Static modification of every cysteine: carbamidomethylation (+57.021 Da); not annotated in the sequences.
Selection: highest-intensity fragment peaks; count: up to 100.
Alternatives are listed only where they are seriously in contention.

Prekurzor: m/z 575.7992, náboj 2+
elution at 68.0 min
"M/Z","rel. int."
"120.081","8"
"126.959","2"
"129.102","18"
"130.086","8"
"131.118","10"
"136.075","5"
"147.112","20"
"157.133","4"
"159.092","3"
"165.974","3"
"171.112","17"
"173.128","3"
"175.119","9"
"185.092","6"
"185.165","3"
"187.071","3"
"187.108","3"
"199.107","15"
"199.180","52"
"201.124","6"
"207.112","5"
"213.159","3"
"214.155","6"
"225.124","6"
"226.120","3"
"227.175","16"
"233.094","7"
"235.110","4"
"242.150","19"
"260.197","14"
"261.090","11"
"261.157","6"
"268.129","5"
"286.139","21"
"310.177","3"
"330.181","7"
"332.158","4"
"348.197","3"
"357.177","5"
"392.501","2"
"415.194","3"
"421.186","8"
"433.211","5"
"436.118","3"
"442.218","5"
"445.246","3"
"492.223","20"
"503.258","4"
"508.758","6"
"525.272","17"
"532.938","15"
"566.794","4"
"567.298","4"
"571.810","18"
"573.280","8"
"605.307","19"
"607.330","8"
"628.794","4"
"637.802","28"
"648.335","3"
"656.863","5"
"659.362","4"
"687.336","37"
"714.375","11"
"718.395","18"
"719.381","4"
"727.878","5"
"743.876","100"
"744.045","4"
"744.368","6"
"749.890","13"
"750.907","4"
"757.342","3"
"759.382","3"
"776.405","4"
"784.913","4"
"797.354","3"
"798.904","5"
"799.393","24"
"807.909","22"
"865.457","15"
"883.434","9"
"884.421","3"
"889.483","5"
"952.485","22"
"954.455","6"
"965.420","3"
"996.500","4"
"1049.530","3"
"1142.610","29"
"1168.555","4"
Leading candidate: TPSFLIACNK - 0.99
Modifications: only the fixed ones
Chemical formula: C51H83N13O15S
Precursor error: -1.2 ppm
Neutral mass: 1149.584 Da
Annotated peaks: {"147.112": "y1", "261.157": "y2", "421.186": "y3", "492.223": "y4", "605.307": "y5", "718.395": "y6", "865.457": "y7", "952.485": "y8", "1049.530": "y9", "525.272": "y9(2+)", "199.107": "b2", "286.139": "b3", "433.211": "b4", "129.102": "y1-H2O", "130.086": "y1-NH3", "268.129": "b3-H2O", "415.194": "b4-H2O", "171.112": "a2", "566.794": "precursor-H2O(2+)", "332.158": "int(PSF)", "445.246": "int(PSFL)", "120.081": "immonium F", "567.298": "precursor-H2O(2+) M+1"}

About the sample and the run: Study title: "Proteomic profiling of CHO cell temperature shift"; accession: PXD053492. Sample organism: Cricetulus griseus. Sample conditions: strain: CHO-K1 (monoclonal antibody producing); material: cells; medium: SFM-II; treatment: 37 °C (no shift). The sample was digested using trypsin. Instrument: Orbitrap Eclipse; fragmentation: HCD.